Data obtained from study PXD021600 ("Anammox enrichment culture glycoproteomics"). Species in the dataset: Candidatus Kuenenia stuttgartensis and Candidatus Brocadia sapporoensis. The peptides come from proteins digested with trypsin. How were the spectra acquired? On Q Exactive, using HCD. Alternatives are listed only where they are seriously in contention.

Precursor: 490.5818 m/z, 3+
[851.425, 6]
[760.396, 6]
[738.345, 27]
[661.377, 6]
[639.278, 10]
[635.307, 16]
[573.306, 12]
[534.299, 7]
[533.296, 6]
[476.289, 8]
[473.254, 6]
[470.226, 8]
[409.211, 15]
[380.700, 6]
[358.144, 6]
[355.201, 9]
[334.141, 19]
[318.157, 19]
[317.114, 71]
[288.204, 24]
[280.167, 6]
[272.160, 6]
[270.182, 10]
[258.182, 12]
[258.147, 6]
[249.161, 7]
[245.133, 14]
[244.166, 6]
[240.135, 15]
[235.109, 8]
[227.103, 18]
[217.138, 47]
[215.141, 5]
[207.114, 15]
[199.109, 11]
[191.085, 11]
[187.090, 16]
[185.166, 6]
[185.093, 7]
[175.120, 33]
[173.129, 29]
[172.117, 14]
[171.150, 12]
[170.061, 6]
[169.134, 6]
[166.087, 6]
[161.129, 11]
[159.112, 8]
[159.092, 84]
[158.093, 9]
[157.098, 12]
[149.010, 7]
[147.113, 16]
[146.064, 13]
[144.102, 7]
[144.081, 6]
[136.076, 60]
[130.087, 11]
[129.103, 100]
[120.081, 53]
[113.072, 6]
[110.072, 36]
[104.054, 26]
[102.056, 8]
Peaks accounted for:
166.09  y1 +F
409.21  y3 +KD
635.31  y5 +PE
318.16  y5 2+
476.29  b4
661.38  b6 +NA
573.31  b5-NH3
102.06  imm. E
120.08  imm. F
136.08  imm. Y
Candidate peptides: {"KLYANASSPEKDF": "highly likely"}
Mods: none
Theoretical neutral mass: 1468.7198 Da
Mass error: +2.6 ppm
Explained intensity: 19%
Bond coverage: 5 of 12
Taxon: Kuenenia stuttgartiensis
Residues the ladder does not order: K1-A4, N5-A6, P9-E10, K11-D12